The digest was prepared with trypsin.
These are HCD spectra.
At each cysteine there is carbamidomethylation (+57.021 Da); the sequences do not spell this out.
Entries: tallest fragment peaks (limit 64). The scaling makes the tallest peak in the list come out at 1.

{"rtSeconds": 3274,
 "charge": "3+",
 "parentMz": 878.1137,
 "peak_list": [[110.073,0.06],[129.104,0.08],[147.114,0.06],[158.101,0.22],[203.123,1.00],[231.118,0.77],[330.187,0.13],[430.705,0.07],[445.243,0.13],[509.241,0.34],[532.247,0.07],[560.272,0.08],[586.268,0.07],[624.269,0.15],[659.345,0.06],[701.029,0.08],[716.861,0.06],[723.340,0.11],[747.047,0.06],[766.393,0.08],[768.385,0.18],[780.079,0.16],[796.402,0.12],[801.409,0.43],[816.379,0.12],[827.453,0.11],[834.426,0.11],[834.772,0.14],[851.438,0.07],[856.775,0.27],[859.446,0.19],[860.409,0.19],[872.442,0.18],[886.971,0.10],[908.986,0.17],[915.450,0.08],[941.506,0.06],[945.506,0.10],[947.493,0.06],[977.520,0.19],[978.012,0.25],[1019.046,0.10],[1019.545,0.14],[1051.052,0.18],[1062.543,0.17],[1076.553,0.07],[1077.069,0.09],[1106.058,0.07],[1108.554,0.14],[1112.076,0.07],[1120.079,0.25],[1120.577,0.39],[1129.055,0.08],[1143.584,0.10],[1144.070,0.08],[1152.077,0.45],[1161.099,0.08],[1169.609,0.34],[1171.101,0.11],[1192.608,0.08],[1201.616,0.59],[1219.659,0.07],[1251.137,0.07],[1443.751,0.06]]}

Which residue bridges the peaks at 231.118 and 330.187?
A difference of 99.069 is observed; it matches valine (V), residue mass 99.068.

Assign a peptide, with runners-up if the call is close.
- MVVSDFHVFVRDVLQHVDSM[+15.9949]QK (0.99)

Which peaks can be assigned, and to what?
[(147.114, "y1"), (509.241, "y4"), (624.269, "y5"), (723.340, "y6"), (860.409, "y7"), (430.705, "y7 2+"), (859.446, "y14 2+"), (908.986, "y15 2+"), (977.520, "y16 2+"), (1051.052, "y17 2+"), (1108.554, "y18 2+"), (1152.077, "y19 2+"), (768.385, "y19 3+"), (1201.616, "y20 2+"), (801.409, "y20 3+"), (1251.137, "y21 2+"), (231.118, "b2"), (330.187, "b3"), (532.247, "b5"), (816.379, "b7"), (915.450, "b8"), (659.345, "b11 2+"), (716.861, "b12 2+"), (766.393, "b13 2+"), (886.971, "b15 2+"), (1062.543, "b18 2+"), (1106.058, "b19 2+"), (129.104, "y1-H2O"), (445.243, "y4-CH4SO"), (560.272, "y5-CH4SO"), (796.402, "y7-CH4SO"), (945.506, "y16-CH4SO 2+"), (1019.046, "y17-CH4SO 2+"), (1076.553, "y18-CH4SO 2+"), (1120.079, "y19-CH4SO 2+"), (1169.609, "y20-CH4SO 2+"), (1192.608, "y20-H2O 2+"), (1143.584, "b10-H2O"), (203.123, "a2"), (856.775, "prec-CH4SO 3+"), (872.442, "prec-NH3 3+"), (110.073, "immonium H"), (1019.545, "y17-CH4SO 2+ isotope"), (1120.577, "y19-CH4SO 2+ isotope")]